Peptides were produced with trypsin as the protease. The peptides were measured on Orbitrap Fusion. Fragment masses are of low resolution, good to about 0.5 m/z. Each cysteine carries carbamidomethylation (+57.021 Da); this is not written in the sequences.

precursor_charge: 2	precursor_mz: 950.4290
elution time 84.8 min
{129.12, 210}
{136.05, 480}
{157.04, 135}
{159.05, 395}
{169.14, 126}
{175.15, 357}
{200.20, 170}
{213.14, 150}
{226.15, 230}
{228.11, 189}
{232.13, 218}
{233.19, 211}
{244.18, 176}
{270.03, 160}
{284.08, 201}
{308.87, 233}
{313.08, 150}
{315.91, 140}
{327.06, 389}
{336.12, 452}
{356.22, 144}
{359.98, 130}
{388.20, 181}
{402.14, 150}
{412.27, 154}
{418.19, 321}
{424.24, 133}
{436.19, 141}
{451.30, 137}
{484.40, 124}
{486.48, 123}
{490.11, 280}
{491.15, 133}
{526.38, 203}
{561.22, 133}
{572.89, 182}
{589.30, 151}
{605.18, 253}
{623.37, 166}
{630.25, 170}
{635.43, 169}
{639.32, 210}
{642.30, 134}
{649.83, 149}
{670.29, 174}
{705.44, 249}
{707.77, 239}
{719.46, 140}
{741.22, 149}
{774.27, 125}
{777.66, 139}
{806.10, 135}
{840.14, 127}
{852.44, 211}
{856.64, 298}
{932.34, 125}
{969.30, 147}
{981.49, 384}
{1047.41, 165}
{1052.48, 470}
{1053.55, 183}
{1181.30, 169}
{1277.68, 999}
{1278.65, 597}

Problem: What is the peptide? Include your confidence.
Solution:
1. YGDATDPQAEFTSVWGR	confident, 99%

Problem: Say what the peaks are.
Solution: 157.04: y1-H2O, 159.05: imm. W, 175.15: y1, 232.13: y2, 336.12: b3, 418.19: y3, 490.11: b5-H2O, 605.18: b6-H2O, 623.37: b6, 639.32: y11++, 705.44: y6, 852.44: y7, 981.49: y8, 1052.48: y9, 1053.55: y9 13C, 1277.68: y11, 1278.65: y11 13C

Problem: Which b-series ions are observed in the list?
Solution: b3 and b6.